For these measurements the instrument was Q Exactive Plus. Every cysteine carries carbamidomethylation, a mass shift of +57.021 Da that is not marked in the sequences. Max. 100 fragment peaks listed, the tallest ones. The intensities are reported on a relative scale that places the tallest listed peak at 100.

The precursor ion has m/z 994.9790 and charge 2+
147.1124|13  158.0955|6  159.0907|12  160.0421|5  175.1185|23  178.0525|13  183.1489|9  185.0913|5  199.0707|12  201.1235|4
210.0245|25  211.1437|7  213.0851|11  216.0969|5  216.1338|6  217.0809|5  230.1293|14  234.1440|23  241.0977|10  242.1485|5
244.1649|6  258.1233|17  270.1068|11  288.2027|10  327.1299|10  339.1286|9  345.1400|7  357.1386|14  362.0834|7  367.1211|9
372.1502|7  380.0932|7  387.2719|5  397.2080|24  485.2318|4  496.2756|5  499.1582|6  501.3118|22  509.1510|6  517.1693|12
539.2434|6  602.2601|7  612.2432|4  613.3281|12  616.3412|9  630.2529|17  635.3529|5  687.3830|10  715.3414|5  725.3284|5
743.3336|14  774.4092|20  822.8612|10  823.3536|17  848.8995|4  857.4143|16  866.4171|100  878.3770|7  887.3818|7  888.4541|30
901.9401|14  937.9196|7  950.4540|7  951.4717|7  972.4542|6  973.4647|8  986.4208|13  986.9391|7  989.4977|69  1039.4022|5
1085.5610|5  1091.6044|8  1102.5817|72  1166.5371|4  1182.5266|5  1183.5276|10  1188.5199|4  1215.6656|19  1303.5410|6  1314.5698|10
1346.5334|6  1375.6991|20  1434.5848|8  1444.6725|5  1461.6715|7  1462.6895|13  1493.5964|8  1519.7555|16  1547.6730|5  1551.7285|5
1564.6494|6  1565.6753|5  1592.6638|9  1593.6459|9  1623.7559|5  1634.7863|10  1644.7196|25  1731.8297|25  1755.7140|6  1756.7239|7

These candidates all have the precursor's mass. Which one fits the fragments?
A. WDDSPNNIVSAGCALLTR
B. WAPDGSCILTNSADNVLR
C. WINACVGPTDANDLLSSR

B fits best. b and y ions matched: 2 for A, 19 for B and 3 for C.

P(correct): 0.99
Marked peaks: 175.1185 y1 | 288.2027 y2 | 387.2719 y3 | 501.3118 y4 | 616.3412 y5 | 687.3830 y6 | 774.4092 y7 | 888.4541 y8 | 989.4977 y9 | 1102.5817 y10 | 1215.6656 y11 | 1375.6991 y12 | 1519.7555 y14 | 1634.7863 y15 | 1731.8297 y16 | 866.4171 y16++ | 901.9401 y17++ | 258.1233 b2 | 887.3818 b8 | 158.0955 y1-NH3 | 1085.5610 y10-NH3 | 857.4143 y16-H2O++ | 230.1293 a2 | 185.0913 internal PD-CO | 213.0851 internal PD | 216.0969 internal TN | 270.1068 internal PDG | 357.1386 internal PDGS | 517.1693 internal PDGSC | 630.2529 internal PDGSCI | 159.0907 immonium W